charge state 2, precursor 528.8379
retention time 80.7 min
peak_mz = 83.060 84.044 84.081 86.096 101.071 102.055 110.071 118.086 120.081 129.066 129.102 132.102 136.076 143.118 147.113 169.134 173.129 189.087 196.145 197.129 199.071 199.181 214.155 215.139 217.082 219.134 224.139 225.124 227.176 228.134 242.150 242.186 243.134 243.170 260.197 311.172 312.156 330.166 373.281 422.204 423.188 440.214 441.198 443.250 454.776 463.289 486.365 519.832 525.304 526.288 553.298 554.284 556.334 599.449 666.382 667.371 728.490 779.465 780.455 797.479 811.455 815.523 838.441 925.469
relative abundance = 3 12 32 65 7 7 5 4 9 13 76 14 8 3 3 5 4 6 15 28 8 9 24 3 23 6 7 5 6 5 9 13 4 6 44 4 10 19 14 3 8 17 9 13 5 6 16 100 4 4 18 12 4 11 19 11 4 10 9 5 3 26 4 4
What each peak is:
y1 +L	132.102
y2 +K	260.197
y3 +I	373.281
y4 +I	486.365
y5 +I	599.449
y6 +E	728.490
y7 +S	815.523
b2 +QI	242.150
b7	797.479
b8 2+ +K	463.289
y2-H2O	242.186
y2-NH3	243.170
b2-H2O	224.139
b2-NH3	225.124
b3-H2O	311.172
b3-NH3	312.156
b4-H2O	440.214
b4-NH3	441.198
b5-H2O	553.298
b5-NH3	554.284
b6-H2O	666.382
b6-NH3	667.371
b7-H2O	779.465
b7-NH3	780.455
b8-NH3 2+	454.776
a1	101.071
a2	214.155
precursor-H2O 2+	519.832
int. SE-CO	189.087
int. SE-H2O	199.071
int. II-CO	199.181
int. EI-CO	215.139
int. SE	217.082
int. II	227.176
int. EI	243.134
int. ISE	330.166
int. ISEI	443.250
imm. E-H2O	84.044
imm. K-NH3	84.081
imm. L/I	86.096
imm. E	102.055
Plausible peptides: {"QISEIIIKL": "near certain, 99%"}
Modified residues: none
Monoisotopic mass: 1055.6590 Da
Cleavages seen: 7 of 8
Protein match: E3 ubiquitin-protein ligase MYCBP2 (MYCBP2, O75592)
Protein positions: 4170-4178
Neutral mass: 1055.661 Da
Order not shown by the fragments: Q1-I2

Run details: The sample originates from Homo sapiens. Conditions of this sample: run type: fraction series; strain: SK-N-MC expressing HLA-A*02:01; material: cells; health: Ewing sarcoma; treatment: interferon gamma; dose: 100 IU/mL; time: 24 h; extract: HLA class I peptides (bb7.2 immunoprecipitation); fraction: 1. Which protease was used? None; the peptides were measured undigested. Spectra from Orbitrap Fusion, fragmentation method HCD.